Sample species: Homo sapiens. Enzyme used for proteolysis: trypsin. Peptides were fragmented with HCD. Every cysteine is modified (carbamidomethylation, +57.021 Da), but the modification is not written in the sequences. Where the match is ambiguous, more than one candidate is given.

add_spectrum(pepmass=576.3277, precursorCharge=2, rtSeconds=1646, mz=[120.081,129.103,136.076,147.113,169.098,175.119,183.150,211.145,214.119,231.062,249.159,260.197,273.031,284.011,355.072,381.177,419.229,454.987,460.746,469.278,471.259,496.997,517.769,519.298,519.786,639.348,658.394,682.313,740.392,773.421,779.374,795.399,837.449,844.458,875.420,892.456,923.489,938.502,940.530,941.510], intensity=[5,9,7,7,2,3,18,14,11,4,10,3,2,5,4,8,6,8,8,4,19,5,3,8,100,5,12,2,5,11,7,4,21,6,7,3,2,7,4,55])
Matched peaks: y(1) +K at 147.113, y(2) +I at 260.197, y(7) at 658.394, y(8) +N(deam) at 773.421, y(9) +A at 844.458, y(10) +P at 941.510, y(10)++ at 471.259, y(11)++ +P at 519.786, b(2) +IP at 211.145, b(10) at 892.456, y(1)-H2O at 129.103, b(10)-NH3 at 875.420, a(2) at 183.150, PA internal at 169.098, AAA internal at 214.119, PPAN(deam) internal at 381.177
Top candidate: IPPAN(deam)GQAAAIK (confidence 99%)
PTMs: deamidation on N5
Molecular formula: C51H86N14O16
Intensity explained: 67%
Taxon: Homo sapiens
Neutral mass: 1150.641 Da
Residues the ladder does not order: G6-A10